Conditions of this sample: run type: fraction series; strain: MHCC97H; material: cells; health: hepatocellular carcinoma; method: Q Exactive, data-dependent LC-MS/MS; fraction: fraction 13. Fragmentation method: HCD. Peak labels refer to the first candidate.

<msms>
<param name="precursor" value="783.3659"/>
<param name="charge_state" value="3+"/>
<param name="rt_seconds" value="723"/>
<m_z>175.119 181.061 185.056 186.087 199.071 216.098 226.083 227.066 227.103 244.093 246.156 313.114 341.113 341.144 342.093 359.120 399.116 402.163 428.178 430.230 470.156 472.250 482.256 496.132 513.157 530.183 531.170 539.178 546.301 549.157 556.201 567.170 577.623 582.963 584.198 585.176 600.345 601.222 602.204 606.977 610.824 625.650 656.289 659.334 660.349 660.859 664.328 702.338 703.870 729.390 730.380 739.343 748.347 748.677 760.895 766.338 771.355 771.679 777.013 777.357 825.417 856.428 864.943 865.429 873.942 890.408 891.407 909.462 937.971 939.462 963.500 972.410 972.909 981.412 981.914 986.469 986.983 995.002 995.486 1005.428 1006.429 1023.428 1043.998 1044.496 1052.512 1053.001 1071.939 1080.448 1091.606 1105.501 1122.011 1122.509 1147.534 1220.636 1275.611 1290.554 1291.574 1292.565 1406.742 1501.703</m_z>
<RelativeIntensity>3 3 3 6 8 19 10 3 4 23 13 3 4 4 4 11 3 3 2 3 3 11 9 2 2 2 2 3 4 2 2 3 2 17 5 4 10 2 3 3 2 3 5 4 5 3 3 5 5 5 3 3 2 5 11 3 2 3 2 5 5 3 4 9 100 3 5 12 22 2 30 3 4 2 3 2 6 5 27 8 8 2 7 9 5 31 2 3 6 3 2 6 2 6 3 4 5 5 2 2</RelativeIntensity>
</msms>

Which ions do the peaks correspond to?
175.119 -> y1+ | 246.156 -> y2+ | 472.250 -> y4+ | 600.345 -> y5+ | 729.390 -> y6+ | 963.500 -> y8+ | 482.256 -> y8++ | 1091.606 -> y9+ | 546.301 -> y9++ | 1220.636 -> y10+ | 610.824 -> y10++ | 1406.742 -> y12+ | 703.870 -> y12++ | 760.895 -> y13++ | 825.417 -> y14++ | 873.942 -> y15++ | 909.462 -> y16++ | 937.971 -> y17++ | 995.486 -> y18++ | 1053.001 -> y19++ | 702.338 -> y19+++ | 244.093 -> b2+ | 359.120 -> b3+ | 531.170 -> b5+ | 602.204 -> b6+ | 864.943 -> y15-H2O++ | 865.429 -> y15-NH3++ | 1043.998 -> y19-H2O++ | 1044.496 -> y19-NH3++ | 226.083 -> b2-H2O+ | 227.066 -> b2-NH3+ | 341.113 -> b3-H2O+ | 342.093 -> b3-NH3+ | 513.157 -> b5-H2O+ | 584.198 -> b6-H2O+ | 585.176 -> b6-NH3+ | 216.098 -> a2+ | 777.357 -> precursor-H2O+++ | 227.103 -> int PE | 341.144 -> int PEN | 428.178 -> int PENS | 656.289 -> int PENSVE

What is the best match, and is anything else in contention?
{"NEDN[Deamidated]GAPENSVEKPHEKPEAR": 0.98}